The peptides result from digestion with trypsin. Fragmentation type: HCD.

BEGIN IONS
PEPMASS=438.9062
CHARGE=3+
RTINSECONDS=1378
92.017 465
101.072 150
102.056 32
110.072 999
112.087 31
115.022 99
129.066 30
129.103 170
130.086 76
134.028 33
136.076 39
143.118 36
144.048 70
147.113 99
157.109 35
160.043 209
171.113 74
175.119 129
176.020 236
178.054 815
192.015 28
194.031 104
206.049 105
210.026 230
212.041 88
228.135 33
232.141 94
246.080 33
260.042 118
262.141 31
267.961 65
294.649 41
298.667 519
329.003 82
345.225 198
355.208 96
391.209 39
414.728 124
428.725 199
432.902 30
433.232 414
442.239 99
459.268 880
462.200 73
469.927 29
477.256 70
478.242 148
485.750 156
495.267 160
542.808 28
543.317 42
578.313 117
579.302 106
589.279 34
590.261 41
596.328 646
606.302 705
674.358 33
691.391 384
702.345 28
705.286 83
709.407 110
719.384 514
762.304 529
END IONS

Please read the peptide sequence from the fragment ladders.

A precursor at m/z 438.9062 with charge 3+ means a neutral mass of 1313.697 Da.

y ions, from the C-terminus, starting at water plus a proton (19.018):
y1 175.119: +156.101 = R
y2 232.141: +57.022 = G
y3 345.225: +113.084 = L/I
y4 459.268: +114.043 = N
y5 596.328: +137.060 = H
y6 709.407: +113.079 = L/I
Mass difference, last y ion to MH+: 605.30 = a gap, not read here

b ions, from the N-terminus, starting at a proton (1.007):
b ion 391.209: +390.202 = a gap, not read here
b ion 478.242: +87.033 = S
b ion 606.302: +128.060 = Q
b ion 719.384: +113.082 = L/I

Result: <390.202>SQLHNLGR, incomplete where a mass is shown. L stands for leucine or isoleucine, which have the same mass.

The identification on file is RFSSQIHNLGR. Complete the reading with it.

390.202 = RFS (calculated 390.202)
Peptide mass: 1313.695 Da (calculated).

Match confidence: 0.99
Peak assignments: immonium Q at 101.07 | immonium H at 110.07 | immonium R-NH3 at 112.09 | int. LG-CO at 143.12 | y1-H2O at 157.11 | int. LG at 171.11 | y1 at 175.12 | int. NL at 228.14 | y2 at 232.14 | b5-H2O^2+ at 294.65 | y5^2+ at 298.67 | y3 at 345.23 | y6^2+ at 355.21 | b3 at 391.21 | b7^2+ at 428.73 | prec-H2O^3+ at 432.90 | prec-NH3^3+ at 433.23 | y4-NH3 at 442.24 | y4 at 459.27 | b4 at 478.24 | b8^2+ at 485.75 | y5-NH3 at 579.30 | b5-NH3 at 589.28 | y5 at 596.33 | b5 at 606.30 | a6 at 691.39 | y6 at 709.41 | b6 at 719.38